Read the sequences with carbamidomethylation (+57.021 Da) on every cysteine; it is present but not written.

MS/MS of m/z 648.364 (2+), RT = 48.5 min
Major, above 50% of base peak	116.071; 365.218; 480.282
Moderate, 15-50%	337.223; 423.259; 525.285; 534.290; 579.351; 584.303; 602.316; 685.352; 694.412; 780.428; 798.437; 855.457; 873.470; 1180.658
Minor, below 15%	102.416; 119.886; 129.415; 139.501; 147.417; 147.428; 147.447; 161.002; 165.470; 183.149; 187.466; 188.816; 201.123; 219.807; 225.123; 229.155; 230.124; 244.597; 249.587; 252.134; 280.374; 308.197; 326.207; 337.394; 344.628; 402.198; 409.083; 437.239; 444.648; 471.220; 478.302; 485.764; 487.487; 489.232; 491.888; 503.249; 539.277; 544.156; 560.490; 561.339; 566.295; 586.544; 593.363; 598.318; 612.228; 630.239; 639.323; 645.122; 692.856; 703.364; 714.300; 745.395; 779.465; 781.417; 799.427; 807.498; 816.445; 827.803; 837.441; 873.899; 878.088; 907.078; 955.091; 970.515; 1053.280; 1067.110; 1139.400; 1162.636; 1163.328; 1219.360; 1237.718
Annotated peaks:
| m/z | ion |
|---|---|
| 116.07 | y1 |
| 201.12 | b2 |
| 229.16 | y2 |
| 252.13 | internal GPP |
| 308.20 | y3-18 |
| 326.21 | y3 |
| 365.22 | internal IGPP |
| 402.20 | b4 |
| 423.26 | y4 |
| 471.22 | b5-18 |
| 480.28 | y5 |
| 489.23 | b5 |
| 584.30 | b6-18 |
| 593.36 | y6 |
| 602.32 | b6 |
| 685.35 | b7-18 |
| 694.41 | y7 |
| 703.36 | b7 |
| 798.44 | b8-18 |
| 799.43 | b8-17 |
| 807.50 | y8 |
| 816.45 | b8 |
| 855.46 | b9-18 |
| 873.47 | b9 |
| 970.52 | b10 |
| 1162.64 | b12-18 |
| 1180.66 | b12 |
First choice: VTNSSITIGPPLP
ID confidence: 0.99
Alternatives: nothing close
Mods: none; Elemental formula: C58H98N14O19; Explained intensity: 57%; Backbone bonds with an ion: 10 of 12; Measured neutral mass: 1294.713 Da; Stretches of unproven order: V1-T2, N3-S4

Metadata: Conditions of this sample: run type: standard. Peptide fragmentation: HCD. These are synthetic peptides, not a digest.